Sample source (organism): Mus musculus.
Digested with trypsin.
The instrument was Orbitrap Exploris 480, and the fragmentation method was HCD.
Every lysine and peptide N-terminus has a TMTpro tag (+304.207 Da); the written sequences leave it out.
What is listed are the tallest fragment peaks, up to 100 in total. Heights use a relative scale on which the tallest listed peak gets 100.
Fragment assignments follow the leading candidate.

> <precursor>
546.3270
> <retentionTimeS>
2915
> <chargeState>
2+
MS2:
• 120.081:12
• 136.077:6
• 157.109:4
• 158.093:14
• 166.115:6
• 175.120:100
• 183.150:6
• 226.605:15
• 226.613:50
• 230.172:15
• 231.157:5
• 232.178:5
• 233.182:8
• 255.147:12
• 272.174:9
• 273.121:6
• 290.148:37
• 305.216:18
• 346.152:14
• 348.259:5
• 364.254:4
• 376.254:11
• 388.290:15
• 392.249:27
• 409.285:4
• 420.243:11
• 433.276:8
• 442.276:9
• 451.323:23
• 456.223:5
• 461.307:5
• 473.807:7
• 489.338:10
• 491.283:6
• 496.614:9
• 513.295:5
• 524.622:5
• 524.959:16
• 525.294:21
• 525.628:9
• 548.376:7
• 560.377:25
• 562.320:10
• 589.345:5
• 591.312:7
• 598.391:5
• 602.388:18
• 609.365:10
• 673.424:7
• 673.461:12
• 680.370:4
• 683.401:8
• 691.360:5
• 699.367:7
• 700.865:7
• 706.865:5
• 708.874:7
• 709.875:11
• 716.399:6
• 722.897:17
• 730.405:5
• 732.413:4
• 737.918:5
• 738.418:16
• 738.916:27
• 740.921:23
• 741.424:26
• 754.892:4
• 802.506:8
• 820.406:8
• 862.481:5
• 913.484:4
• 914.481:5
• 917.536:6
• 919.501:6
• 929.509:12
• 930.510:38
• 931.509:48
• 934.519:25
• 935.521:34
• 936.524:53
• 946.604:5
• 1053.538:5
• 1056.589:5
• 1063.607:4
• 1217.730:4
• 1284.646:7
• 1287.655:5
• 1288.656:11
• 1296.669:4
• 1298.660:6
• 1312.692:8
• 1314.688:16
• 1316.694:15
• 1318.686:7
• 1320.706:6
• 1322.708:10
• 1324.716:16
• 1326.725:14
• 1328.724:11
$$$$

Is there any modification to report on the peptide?
No reportable modification.

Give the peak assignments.
y1	175.120
y2	290.148
b3	560.377
intact tag	305.216
y1-NH3	158.093
b4	673.461
b1	376.254
b2	489.338
b5	802.506
y6-NH3	699.367
y2-NH3	273.121
y6	716.399
b6	917.536
a1	348.259
y1-H2O	157.109

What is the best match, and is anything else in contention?
ALAIEDR (near certain)

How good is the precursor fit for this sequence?
Error +8.0 ppm vs. calculated m/z 546.3226.

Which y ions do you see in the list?
y1, y2 and y6.

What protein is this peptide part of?
Kelch-like protein 11 (Klhl11, Q8CE33), residues 497 to 503.

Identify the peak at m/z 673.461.
The ion b4 accounts for m/z 673.461: the first 4 residues (ALAI), charge 1+.